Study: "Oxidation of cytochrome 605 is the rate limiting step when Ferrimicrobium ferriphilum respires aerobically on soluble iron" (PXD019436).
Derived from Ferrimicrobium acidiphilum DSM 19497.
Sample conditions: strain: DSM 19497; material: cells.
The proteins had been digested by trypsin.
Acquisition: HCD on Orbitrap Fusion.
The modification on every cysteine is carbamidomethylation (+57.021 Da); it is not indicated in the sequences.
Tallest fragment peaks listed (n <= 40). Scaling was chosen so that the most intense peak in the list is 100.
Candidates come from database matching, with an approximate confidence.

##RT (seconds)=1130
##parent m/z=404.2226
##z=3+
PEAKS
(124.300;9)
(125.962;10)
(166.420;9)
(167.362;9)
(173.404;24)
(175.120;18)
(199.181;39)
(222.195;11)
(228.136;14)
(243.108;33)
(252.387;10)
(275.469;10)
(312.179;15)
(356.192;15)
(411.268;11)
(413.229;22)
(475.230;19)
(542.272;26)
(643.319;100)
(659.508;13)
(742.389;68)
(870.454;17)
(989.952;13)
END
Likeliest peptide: ILNQVTETHR
Confidence: very strong
PTMs: none | Formula: C51H87N17O17 | Calculated mass: 1209.6466 Da | Matched intensity: 65% | Bonds covered: 7 of 9 | From protein: NAD dependent epimerase/dehydratase family protein (FEAC_10160, A0A0D8FYD1) | Observed mass: 1209.646 Da | Order not shown by the fragments: I1-N3
Labelled peaks: 175.120: y1, 312.179: y2, 413.229: y3, 542.272: y4, 643.319: y5, 742.389: y6, 870.454: y7, 199.181: a2, 228.136: LN internal, 356.192: LNQ internal